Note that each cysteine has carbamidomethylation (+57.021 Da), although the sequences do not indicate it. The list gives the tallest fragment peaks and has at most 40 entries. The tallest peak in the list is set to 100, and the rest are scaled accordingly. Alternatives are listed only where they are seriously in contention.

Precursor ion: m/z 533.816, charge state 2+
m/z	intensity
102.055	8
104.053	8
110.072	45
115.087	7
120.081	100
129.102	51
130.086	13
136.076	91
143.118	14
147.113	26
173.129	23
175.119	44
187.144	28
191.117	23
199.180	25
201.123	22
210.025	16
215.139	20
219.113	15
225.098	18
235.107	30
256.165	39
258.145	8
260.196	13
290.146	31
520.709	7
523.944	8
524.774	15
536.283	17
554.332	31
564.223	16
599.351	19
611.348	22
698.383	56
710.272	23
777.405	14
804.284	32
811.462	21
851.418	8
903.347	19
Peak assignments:
y8: 698.38
y1-H2O: 129.10
b3: 256.17
y6: 554.33
y1: 147.11
y7: 611.35
y9: 811.46
y1-NH3: 130.09
LSG internal: 258.15
a2: 115.09
Possible identities: {"AALLSGPPGVGK": "90%"}
PTMs: none; Formula: C48H83N13O14; Theoretical neutral mass: 1065.6182 Da; Matched intensity: 27%; Source protein: Replication factor C subunit 1 (RFC1, P35251); Protein's organism: Homo sapiens

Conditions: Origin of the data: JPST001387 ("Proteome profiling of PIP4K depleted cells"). Sample from Homo sapiens. Conditions of this sample: strain: U2OS; material: cells. Protein cleavage by trypsin. Run on Q Exactive.